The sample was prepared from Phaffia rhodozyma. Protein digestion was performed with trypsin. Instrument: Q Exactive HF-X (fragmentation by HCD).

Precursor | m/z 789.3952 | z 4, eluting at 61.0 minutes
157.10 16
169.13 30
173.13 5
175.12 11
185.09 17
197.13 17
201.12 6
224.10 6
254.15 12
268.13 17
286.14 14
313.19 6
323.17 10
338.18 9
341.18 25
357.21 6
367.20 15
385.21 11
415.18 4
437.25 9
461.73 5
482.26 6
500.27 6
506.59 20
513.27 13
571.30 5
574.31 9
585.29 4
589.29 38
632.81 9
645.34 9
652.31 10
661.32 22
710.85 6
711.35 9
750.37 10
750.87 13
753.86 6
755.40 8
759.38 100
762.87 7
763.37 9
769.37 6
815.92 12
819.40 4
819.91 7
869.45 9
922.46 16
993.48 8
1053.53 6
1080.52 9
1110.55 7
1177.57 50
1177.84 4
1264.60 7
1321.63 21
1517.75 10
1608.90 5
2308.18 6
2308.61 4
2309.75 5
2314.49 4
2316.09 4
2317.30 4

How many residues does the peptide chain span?
Its length is 29 residues.

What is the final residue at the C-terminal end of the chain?
R = arginine.

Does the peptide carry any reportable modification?
Yes, this peptide carries a diglycine remnant of ubiquitin on K6.

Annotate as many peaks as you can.
157.10	a(2)
169.13	internal PV-CO
173.13	internal TV-CO
175.12	y(1)
185.09	b(2)
197.13	internal PV
201.12	internal TV
254.15	internal PVG
268.13	b(3)-H2O
286.14	b(3)
338.18	y(2)
341.18	internal PVGS
357.21	a(4)
367.20	b(4)-H2O
385.21	b(4)
415.18	internal PSTE
437.25	y(3)
461.73	y(7)++
506.59	y(14)+++
513.27	b(5)
574.31	y(4)
589.29	y(10)++
632.81	y(11)++
645.34	y(5)
652.31	y(12)-H2O++
661.32	y(12)++
710.85	y(13)++
711.35	y(13)++ isotope
750.37	y(14)-H2O++
750.87	y(14)-H2O++ isotope
753.86	b(14)-H2O++
755.40	b(6)
762.87	b(14)++
763.37	b(14)++ isotope
815.92	y(15)++
819.40	b(15)++
819.91	b(15)++ isotope
869.45	b(7)
922.46	y(7)
993.48	y(8)
1053.53	b(9)
1080.52	y(9)
1110.55	b(10)
1177.57	y(10)
1264.60	y(11)
1321.63	y(12)
1517.75	y(14)

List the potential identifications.
SPTVQK[+114.0429]NPSGPSTELPVGSPSAYNAHVYR, 99%

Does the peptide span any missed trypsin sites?
No site was missed.

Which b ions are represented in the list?
b2, b3, b4, b5, b6, b7, b9, b10, b14 and b15.

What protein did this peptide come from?
Ph domain protein (A0A0F7SI44), residues 1469 to 1497.